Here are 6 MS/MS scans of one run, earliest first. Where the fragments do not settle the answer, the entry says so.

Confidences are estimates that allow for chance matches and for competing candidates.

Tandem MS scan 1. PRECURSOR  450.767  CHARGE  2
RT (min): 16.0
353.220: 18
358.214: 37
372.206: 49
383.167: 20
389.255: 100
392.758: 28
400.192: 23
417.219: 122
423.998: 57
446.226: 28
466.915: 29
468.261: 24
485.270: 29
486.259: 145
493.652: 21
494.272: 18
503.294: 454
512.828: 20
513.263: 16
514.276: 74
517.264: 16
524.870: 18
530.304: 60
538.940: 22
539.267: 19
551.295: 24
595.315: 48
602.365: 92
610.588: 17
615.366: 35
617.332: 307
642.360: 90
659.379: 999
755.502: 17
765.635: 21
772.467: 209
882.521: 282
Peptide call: QLGVNTIR (95%)
Elemental formula: C38H69N13O12
Fragment annotation:
389.255 y3
486.259 y4-NH3
494.272 b5-H2O
503.294 y4
595.315 b6-H2O
602.365 y5
642.360 y6-NH3
659.379 y6
772.467 y7

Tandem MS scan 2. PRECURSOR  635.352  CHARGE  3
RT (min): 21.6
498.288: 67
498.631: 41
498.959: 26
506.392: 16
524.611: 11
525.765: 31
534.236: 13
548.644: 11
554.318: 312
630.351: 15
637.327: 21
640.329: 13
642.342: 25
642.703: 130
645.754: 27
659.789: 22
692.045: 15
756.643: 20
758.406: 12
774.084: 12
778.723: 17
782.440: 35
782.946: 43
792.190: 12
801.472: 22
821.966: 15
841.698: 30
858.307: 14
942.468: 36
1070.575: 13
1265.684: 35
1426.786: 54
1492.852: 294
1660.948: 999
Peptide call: GWPAPIVIKGNKFFDSK (50%)
Fragment annotation:
554.318 y15 3+
782.440 y14 2+
782.946 y14 2+ 13C
821.966 y15-H2O 2+
942.468 y8
1070.575 y9
1265.684 y11-NH3
1492.852 y13
1660.948 y15

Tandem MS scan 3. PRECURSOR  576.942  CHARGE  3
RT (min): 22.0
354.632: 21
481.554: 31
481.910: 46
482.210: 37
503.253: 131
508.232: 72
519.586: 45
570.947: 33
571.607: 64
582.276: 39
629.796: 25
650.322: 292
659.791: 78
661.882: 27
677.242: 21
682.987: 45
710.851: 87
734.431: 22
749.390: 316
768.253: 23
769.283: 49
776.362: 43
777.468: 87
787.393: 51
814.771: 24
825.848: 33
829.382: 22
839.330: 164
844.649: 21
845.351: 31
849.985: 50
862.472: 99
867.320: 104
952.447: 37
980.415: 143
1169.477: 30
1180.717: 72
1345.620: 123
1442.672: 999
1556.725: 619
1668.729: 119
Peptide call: unassigned

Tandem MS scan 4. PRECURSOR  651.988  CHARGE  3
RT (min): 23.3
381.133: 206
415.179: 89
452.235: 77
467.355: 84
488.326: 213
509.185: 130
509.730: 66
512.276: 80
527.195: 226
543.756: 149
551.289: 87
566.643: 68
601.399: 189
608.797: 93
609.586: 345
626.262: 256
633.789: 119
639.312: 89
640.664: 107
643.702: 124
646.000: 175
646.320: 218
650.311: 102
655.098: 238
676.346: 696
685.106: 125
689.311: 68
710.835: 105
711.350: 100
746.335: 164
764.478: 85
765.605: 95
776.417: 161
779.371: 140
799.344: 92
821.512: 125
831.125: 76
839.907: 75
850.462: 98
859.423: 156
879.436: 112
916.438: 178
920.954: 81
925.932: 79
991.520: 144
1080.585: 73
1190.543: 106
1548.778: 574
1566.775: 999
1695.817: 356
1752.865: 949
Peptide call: NSWGDKWGSDGYILLSR (70%)
Fragment annotation:
488.326 y4
509.730 b9 2+
512.276 y9 2+
601.399 y5
646.000 precursor-H2O 3+
646.320 precursor-NH3 3+
764.478 y6
1080.585 y10
1548.778 y14-H2O
1566.775 y14
1752.865 y15

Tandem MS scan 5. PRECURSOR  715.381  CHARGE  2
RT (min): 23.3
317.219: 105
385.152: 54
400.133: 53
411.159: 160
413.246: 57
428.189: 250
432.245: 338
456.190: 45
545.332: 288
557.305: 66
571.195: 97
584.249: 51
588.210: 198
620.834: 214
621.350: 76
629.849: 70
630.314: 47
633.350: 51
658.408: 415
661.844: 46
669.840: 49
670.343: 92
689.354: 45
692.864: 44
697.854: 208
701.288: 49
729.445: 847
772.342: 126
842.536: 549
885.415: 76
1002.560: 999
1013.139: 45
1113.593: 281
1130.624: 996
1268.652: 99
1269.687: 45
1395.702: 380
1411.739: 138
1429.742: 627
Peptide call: unknown

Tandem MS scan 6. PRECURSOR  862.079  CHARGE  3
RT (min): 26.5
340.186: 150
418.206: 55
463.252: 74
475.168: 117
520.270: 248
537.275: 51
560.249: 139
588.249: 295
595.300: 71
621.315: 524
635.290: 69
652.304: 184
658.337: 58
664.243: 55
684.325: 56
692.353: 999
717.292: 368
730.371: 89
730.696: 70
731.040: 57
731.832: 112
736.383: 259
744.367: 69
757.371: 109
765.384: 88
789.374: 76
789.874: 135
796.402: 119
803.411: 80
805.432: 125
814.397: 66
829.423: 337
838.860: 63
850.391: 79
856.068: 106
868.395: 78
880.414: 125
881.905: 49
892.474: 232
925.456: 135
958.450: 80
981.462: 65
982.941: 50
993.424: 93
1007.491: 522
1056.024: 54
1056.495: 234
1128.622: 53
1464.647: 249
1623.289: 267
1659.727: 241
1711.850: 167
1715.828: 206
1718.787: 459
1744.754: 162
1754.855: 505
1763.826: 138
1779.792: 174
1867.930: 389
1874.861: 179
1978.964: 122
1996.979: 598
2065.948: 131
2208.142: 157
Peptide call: unidentified

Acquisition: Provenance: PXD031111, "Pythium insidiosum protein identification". The sample comes from Pythium sp. PV So7. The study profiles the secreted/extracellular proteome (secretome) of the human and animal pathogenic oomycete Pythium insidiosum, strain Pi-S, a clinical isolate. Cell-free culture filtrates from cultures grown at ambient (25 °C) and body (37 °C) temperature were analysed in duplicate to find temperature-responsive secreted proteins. Conditions of this sample: strain: Pi-S; material: cell-free culture filtrate; medium: Sabouraud dextrose broth; time: 7 days; treatment: 37 °C (body temperature). Enzyme: trypsin. Instrument | Bruker Daltonics micrOTOF series.